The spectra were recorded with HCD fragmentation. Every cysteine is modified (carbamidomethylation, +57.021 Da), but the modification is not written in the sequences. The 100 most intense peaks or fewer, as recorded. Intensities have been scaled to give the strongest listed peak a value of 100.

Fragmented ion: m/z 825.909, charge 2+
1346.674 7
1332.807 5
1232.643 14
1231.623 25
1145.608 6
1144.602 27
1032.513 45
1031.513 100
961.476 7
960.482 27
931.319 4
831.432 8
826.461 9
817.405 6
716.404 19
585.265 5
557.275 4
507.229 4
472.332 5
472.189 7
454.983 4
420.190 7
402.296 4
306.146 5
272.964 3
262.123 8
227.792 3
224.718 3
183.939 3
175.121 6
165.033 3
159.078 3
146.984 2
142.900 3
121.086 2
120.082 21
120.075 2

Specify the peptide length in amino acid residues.
Number of residues: 15.

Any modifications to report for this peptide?
Yes, the peptide has deamidation on N9.

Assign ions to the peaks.
ion	m/z
y1 +R	175.121
y4 +ALL	472.332
y6 +ED	716.404
y7 +N[Deamidated]	831.432
y8 +E	960.482
y9 +A	1031.513
y10 +I	1144.602
y11 +S	1231.623
b2 +TG	159.078
b3 +F	306.146
b4 +N	420.190
b5 +S	507.229
precursor-NH3²⁺	817.405
int(FN)	262.123
immonium F	120.082
immonium F M+1	121.086
y9 M+1	1032.513
y10 M+1	1145.608

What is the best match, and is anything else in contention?
TGFNSIAEN[Deamidated]EDALLR
ID confidence: 99%
Runners-up: n/a